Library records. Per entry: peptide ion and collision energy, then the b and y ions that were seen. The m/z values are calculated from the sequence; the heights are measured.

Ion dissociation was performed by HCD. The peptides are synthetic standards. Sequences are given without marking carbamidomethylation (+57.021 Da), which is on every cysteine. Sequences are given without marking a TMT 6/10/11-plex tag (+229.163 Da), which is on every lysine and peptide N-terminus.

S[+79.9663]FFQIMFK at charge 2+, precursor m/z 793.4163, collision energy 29
mz:376.276 int:740 = y1+
mz:397.169 int:670 = b1+
mz:523.344 int:610 = y2+
mz:544.237 int:80 = b2+
mz:654.385 int:1000 = y3+
mz:691.305 int:210 = b3+
mz:767.469 int:580 = y4+
mz:819.364 int:360 = b4+
mz:895.527 int:400 = y5+
mz:932.448 int:320 = b5+
mz:1042.596 int:410 = y6+
mz:1063.489 int:220 = b6+
mz:1189.664 int:520 = y7+
mz:1210.557 int:180 = b7+

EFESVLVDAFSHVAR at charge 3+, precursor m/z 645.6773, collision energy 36
mz:175.119 int:80 = y1+
mz:241.645 int:70 = y4++
mz:246.156 int:70 = y2+
mz:285.161 int:60 = y5++
mz:345.224 int:80 = y3+
mz:358.696 int:60 = y6++
mz:359.213 int:50 = b1+
mz:394.214 int:80 = y7++
mz:451.728 int:80 = y8++
mz:482.283 int:140 = y4+
mz:501.262 int:50 = y9++
mz:506.281 int:70 = b2+
mz:569.315 int:300 = y5+
mz:607.338 int:20 = y11++
mz:635.324 int:230 = b3+
mz:716.384 int:320 = y6+
mz:722.356 int:750 = b4+
mz:787.421 int:410 = y7+
mz:821.424 int:1000 = b5+
mz:902.448 int:840 = y8+
mz:934.508 int:470 = b6+
mz:1001.516 int:440 = y9+
mz:1033.577 int:30 = b7+
mz:1114.600 int:150 = y10+
mz:1148.604 int:80 = b8+
mz:1219.641 int:40 = b9+

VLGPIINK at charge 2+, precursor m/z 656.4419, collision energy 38
mz:329.239 int:1000 = b1+
mz:376.276 int:300 = y1+
mz:407.273 int:30 = y5++
mz:435.784 int:10 = y6++
mz:442.323 int:550 = b2+
mz:490.319 int:420 = y2+
mz:499.344 int:360 = b3+
mz:596.397 int:20 = b4+
mz:603.403 int:310 = y3+
mz:709.481 int:180 = b5+
mz:716.487 int:50 = y4+
mz:813.540 int:300 = y5+
mz:822.565 int:120 = b6+
mz:870.561 int:460 = y6+
mz:936.608 int:60 = b7+
mz:983.645 int:390 = y7+

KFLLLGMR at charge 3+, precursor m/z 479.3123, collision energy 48
mz:175.119 int:1000 = y1+
mz:294.218 int:330 = b1++
mz:306.159 int:70 = y2+
mz:363.181 int:180 = y3+
mz:367.752 int:620 = b2++
mz:424.294 int:900 = b3++
mz:476.265 int:200 = y4+
mz:480.836 int:430 = b4++
mz:537.378 int:70 = b5++
mz:565.889 int:50 = b6++
mz:587.428 int:100 = b1+
mz:589.349 int:160 = y5+
mz:702.433 int:100 = y6+
mz:734.497 int:60 = b2+
mz:847.581 int:40 = b3+
mz:849.502 int:120 = y7+
mz:960.665 int:40 = b4+

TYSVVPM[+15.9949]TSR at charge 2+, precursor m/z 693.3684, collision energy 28
mz:175.119 int:280 = y1+
mz:262.151 int:70 = y2+
mz:331.218 int:460 = b1+
mz:363.199 int:50 = y3+
mz:494.281 int:220 = b2+
mz:581.313 int:160 = b3+
mz:607.287 int:260 = y5+
mz:680.382 int:410 = b4+
mz:706.355 int:160 = y6+
mz:779.450 int:1000 = b5+
mz:805.424 int:80 = y7+
mz:892.456 int:130 = y8+
mz:1055.519 int:190 = y9+

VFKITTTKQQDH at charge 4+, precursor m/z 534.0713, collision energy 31
mz:156.077 int:650 = y1+
mz:271.104 int:170 = y2+
mz:329.239 int:40 = b1+
mz:399.162 int:20 = y3+
mz:417.286 int:70 = b3++
mz:442.743 int:20 = y5++
mz:473.828 int:70 = b4++
mz:493.267 int:10 = y6++
mz:524.352 int:50 = b5++
mz:527.221 int:10 = y4+
mz:536.355 int:290 = b8+++
mz:574.876 int:40 = b6++
mz:579.041 int:240 = b9+++
mz:594.315 int:10 = y8++
mz:602.349 int:40 = y11+++
mz:621.727 int:270 = b10+++
mz:625.400 int:20 = b7++
mz:660.070 int:1000 = b11+++

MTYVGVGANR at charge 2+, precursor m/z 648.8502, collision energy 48
mz:175.119 int:1000 = y1+
mz:289.162 int:70 = y2+
mz:360.199 int:40 = y3+
mz:361.211 int:440 = b1+
mz:417.220 int:100 = y4+
mz:418.225 int:150 = y8++
mz:462.258 int:520 = b2+
mz:516.289 int:50 = y5+
mz:573.310 int:110 = y6+
mz:625.322 int:530 = b3+
mz:672.379 int:60 = y7+
mz:724.390 int:170 = b4+
mz:781.412 int:430 = b5+
mz:835.442 int:50 = y8+
mz:880.480 int:40 = b6+
mz:936.490 int:40 = y9+
mz:937.501 int:70 = b7+

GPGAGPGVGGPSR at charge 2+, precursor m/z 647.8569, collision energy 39
mz:175.119 int:410 = y1+
mz:287.192 int:1000 = b1+
mz:359.204 int:190 = y3+
mz:384.244 int:40 = b2+
mz:416.225 int:140 = y4+
mz:441.266 int:210 = b3+
mz:473.247 int:250 = y5+
mz:504.765 int:180 = y12++
mz:512.303 int:540 = b4+
mz:569.324 int:570 = b5+
mz:572.315 int:70 = y6+
mz:629.337 int:60 = y7+
mz:666.377 int:70 = b6+
mz:723.399 int:540 = b7+
mz:726.389 int:340 = y8+
mz:783.411 int:440 = y9+
mz:822.467 int:490 = b8+
mz:854.448 int:160 = y10+
mz:879.489 int:360 = b9+
mz:911.469 int:160 = y11+
mz:936.510 int:500 = b10+
mz:1008.522 int:760 = y12+